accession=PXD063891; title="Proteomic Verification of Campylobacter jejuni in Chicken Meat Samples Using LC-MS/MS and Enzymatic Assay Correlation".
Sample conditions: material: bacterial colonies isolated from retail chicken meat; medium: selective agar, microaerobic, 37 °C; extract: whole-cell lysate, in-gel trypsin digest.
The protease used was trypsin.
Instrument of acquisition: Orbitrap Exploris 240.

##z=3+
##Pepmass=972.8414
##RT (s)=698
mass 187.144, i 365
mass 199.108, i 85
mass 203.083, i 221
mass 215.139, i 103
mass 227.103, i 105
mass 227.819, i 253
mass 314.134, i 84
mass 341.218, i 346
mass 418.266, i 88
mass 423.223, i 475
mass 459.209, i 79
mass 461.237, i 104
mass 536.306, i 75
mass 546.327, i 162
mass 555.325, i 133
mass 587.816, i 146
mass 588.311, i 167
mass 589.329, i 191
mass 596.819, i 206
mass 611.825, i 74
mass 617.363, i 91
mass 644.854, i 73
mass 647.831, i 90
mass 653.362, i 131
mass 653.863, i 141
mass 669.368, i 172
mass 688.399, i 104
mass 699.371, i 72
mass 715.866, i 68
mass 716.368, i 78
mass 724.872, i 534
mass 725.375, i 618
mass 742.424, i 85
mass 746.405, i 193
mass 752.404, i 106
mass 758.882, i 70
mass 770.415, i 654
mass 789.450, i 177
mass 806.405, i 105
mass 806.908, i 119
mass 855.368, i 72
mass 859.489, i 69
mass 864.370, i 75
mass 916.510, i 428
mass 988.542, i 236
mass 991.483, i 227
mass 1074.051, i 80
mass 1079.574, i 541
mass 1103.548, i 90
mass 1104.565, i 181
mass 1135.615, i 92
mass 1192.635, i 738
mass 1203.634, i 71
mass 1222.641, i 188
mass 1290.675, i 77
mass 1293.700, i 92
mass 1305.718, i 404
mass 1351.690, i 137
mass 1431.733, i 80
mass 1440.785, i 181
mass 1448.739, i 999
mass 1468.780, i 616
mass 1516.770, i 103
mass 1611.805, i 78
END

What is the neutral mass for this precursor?
It is 2915.502 Da, since (m/z − 1.00728) × 3 gives that value.

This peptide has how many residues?
Number of residues: 26.

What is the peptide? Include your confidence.
ARDLVNTPPLDLYPESFAQTVKDQAK [0.99]

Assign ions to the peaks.
461.237 (y4), 589.329 (y5), 688.399 (y6), 789.450 (y7), 988.542 (y9), 1135.615 (y10), 1222.641 (y11), 611.825 (y11 2+), 1351.690 (y12), 1448.739 (y13), 724.872 (y13 2+), 1611.805 (y14), 806.405 (y14 2+), 1074.051 (y19 2+), 555.325 (b5), 669.368 (b6), 770.415 (b7), 1192.635 (b11), 596.819 (b11 2+), 1305.718 (b12), 653.362 (b12 2+), 1468.780 (b13), 715.866 (y13-H2O 2+), 752.404 (b7-H2O), 587.816 (b11-H2O 2+), 588.311 (b11-NH3 2+), 644.854 (b12-NH3 2+), 742.424 (a7), 1440.785 (a13), 199.108 (int(TP)), 227.103 (int(PE)), 314.134 (int(PES)), 423.223 (int(PPLD)), 536.306 (int(PPLDL)), 699.371 (int(PPLDLY)), 653.863 (b12 2+ isotope), 716.368 (y13-H2O 2+ isotope), 725.375 (y13 2+ isotope), 806.908 (y14 2+ isotope)
Likely also present: TIEDLKTM(+15.99)GDDYNNTLYGIEAGAGLTK [z=3] - 215.139 (b2), 418.266 (y4), 459.209 (b4), 546.327 (y6), 617.363 (y7), 746.405 (y8), 859.489 (y9), 916.510 (y10), 1079.574 (y11), 1293.700 (y13)